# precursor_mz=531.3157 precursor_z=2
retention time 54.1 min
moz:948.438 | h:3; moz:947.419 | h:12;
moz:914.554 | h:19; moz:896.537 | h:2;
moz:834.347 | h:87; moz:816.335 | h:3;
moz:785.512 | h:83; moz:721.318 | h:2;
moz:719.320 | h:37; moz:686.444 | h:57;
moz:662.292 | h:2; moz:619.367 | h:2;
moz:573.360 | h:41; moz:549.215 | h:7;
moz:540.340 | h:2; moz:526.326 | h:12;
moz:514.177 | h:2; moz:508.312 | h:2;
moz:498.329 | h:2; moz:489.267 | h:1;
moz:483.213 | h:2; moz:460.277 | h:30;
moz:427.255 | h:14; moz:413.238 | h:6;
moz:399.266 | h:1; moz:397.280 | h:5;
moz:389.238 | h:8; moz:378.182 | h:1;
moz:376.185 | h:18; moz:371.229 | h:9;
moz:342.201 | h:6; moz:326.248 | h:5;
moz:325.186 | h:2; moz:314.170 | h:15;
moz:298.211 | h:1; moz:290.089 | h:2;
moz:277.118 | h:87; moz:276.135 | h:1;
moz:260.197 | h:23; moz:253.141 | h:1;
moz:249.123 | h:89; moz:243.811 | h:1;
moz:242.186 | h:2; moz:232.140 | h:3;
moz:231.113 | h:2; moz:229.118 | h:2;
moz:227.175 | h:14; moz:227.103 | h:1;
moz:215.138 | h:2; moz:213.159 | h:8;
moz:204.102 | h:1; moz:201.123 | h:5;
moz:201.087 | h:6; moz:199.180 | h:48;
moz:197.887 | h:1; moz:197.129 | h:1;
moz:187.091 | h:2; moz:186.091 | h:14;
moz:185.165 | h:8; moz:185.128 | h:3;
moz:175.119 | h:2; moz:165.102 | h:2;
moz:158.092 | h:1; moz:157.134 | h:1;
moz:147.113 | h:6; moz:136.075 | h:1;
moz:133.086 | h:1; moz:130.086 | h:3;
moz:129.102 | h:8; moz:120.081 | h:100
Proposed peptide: FQ[Deamidated]VLLAELK (very high, 99%)
Formula: C51H84N10O14; From protein: COMM domain-containing protein 4 (COMMD4, Q9H0A8); Position in protein: 181-189; Protein's organism: Homo sapiens; Order not fixed by the main ion series: none
Peak labels:
ion	m/z
immonium F	120.08
y1-H2O	129.10
y1-NH3	130.09
y1	147.11
int(LA-CO)	157.13
int(LA)	185.13
int(VL-CO)	185.17
int(LL-CO)	199.18
int(AE)	201.09
int(Q[Deamidated]V-CO)	201.12
int(VL)	213.16
int(LL)	227.18
int(Q[Deamidated]V)	229.12
y2-H2O	242.19
a2	249.12
y2	260.20
b2	277.12
int(LLA)	298.21
int(LAE)	314.17
int(Q[Deamidated]VL)	342.20
y3-H2O	371.23
b3	376.19
y3	389.24
int(VLLA)	397.28
int(LLAE)	427.26
y4	460.28
b4	489.27
y5	573.36
y6	686.44
y7	785.51
y8-H2O	896.54
y8	914.55

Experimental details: Organism: Homo sapiens. Cleaved with trypsin. Ion dissociation was performed by HCD.